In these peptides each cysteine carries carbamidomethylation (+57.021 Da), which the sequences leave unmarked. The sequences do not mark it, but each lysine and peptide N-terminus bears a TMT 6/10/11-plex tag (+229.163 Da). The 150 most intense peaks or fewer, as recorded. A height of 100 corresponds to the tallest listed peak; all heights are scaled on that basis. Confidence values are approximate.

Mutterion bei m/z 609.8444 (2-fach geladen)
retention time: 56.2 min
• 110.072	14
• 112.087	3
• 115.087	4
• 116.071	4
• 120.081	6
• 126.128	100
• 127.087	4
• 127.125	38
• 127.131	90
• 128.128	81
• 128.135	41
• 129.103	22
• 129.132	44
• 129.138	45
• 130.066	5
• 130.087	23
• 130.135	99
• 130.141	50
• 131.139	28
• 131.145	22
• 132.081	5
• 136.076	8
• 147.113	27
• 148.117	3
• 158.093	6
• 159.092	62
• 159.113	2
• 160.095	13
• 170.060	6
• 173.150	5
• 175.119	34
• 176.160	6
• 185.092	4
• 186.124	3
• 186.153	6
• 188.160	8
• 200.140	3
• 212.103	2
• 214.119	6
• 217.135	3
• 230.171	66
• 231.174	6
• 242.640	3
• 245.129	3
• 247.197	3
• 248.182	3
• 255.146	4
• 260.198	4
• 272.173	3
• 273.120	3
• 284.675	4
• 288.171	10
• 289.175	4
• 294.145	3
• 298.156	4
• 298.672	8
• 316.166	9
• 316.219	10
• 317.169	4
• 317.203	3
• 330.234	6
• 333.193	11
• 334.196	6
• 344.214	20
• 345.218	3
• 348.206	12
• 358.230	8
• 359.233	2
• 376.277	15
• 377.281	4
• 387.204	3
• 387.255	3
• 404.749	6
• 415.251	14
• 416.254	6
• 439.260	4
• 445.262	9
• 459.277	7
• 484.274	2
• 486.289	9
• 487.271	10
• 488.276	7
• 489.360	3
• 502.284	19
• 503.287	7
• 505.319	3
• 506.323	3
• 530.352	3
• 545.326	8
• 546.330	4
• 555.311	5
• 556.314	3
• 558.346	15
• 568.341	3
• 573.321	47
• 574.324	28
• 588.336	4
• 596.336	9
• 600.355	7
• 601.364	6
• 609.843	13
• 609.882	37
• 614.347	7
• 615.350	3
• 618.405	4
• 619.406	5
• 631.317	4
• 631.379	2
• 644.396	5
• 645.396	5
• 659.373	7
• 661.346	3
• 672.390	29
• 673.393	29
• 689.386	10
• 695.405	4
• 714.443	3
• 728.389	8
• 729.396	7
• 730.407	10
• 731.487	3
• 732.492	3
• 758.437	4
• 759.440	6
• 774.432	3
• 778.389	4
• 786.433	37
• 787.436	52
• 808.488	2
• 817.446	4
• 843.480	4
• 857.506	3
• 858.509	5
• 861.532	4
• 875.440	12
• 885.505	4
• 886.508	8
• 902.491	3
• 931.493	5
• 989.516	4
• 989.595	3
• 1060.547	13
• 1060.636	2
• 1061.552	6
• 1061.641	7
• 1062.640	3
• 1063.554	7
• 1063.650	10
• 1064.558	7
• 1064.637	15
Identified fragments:
112.087,imm R-NH3
126.128,reporter
127.125,reporter
127.131,reporter
128.128,reporter
128.135,reporter
129.132,reporter
129.138,reporter
130.135,reporter
130.141,reporter
131.139,reporter
131.145,reporter
158.093,y1-NH3+
175.119,y1+
230.171,tag ion
231.174,tag ion 13C
317.203,b1+
445.262,b2+
530.352,a3+
558.346,b3+
609.843,precursor++
661.346,y5+
689.386,b4+
774.432,y6+
817.446,b5+
902.491,y7+
931.493,b6+
Peptide call: SQLMQNIR
Match confidence: 0.90
Modified residues: only the fixed ones; Formula: C48[13C]4H92N15[15N]O15S; Calculated mass: 1217.6753 Da; Precursor mass error: -0.9 ppm; Share of listed intensity explained: 44%; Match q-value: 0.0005; Taxon: Drosophila melanogaster; Observed mass: 1217.674 Da

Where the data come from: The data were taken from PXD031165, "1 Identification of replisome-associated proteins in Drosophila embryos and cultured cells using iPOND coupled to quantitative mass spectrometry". Organism of origin: Drosophila melanogaster. Sample details: extract: iPOND streptavidin pull-down of EdU-labelled nascent chromatin; multiplexed conditions: EdU pulse and thymidine chase replicates. Proteins were subjected to digestion with trypsin. Ions fragmented via HCD.